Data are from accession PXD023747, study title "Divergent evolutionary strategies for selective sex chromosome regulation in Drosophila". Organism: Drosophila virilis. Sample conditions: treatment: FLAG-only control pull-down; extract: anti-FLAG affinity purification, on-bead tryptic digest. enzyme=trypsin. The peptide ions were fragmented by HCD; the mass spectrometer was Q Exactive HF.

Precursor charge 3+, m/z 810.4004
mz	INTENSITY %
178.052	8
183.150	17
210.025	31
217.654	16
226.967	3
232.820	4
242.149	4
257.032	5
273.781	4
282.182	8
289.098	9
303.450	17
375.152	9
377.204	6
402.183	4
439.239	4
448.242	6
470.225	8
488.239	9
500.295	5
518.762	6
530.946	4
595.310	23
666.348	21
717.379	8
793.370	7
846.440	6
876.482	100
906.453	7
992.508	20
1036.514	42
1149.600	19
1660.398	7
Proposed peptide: ASDTLKTFQC(cam)QLC(cam)PIAFATEK
Estimated confidence: confident, 99%
Mods: carbamidomethylation on C10 and carbamidomethylation on C13
Chemical formula: C106H169N27O34S2
Precursor error: +1.1 ppm
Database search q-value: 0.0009
From protein: Uncharacterized protein (Dvir\GJ22643, B4LZT7)
Protein positions: 438-458
Assigned peaks:
242.149  internal QL
282.182  internal PIA
289.098  internal QC(cam)
375.152  b4
377.204  y3
402.183  internal C(cam)QL
448.242  y4
470.225  b5-H2O
488.239  b5
518.762  y9^2+
595.310  y5
666.348  y6
717.379  b7
846.440  b8-H2O
876.482  y8
992.508  b9
1036.514  y9
1149.600  y10